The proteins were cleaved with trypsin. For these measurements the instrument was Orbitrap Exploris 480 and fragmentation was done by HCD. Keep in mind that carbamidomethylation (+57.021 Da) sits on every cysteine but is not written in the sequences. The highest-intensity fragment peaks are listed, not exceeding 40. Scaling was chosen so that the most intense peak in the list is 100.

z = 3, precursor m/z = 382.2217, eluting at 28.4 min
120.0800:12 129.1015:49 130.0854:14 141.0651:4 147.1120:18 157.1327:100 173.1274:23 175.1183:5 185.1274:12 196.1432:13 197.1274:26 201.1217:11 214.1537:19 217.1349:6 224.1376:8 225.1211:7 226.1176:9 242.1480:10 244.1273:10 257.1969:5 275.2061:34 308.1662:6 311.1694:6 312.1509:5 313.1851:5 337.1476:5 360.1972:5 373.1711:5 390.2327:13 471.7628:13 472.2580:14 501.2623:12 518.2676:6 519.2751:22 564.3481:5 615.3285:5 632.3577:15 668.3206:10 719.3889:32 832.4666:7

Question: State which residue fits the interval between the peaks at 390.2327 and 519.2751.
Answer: It works out to 129.0424, which fits glutamate (E) (residue mass 129.0426).

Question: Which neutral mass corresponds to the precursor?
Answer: By the relation M = (m/z − 1.00728) × 3, M is 1143.643 Da.

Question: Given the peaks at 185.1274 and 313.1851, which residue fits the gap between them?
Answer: The interval measures 128.0577 and matches glutamine (Q), residue mass 128.0586.

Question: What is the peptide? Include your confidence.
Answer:
1. AIQLSLEDKK (confidence 0.99)

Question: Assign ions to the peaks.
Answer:
157.1327: a2
129.1015: y1-H2O
275.2061: y2
719.3889: y6
173.1274: internal LS-CO
519.2751: y4
214.1537: internal IQ-CO
147.1120: y1
632.3577: y5
472.2580: y8-NH3++
130.0854: y1-NH3
390.2327: y3
471.7628: y8-H2O++
185.1274: b2
501.2623: y4-H2O
201.1217: internal LS
242.1480: internal IQ
244.1273: internal DK
832.4666: y7
308.1662: y5-NH3++
313.1851: b3
360.1972: y6++
615.3285: y5-NH3
257.1969: y2-H2O
373.1711: internal EDK

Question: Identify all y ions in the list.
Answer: y1, y2, y3, y4, y5, y6 and y7.

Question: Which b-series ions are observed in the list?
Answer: b2 and b3.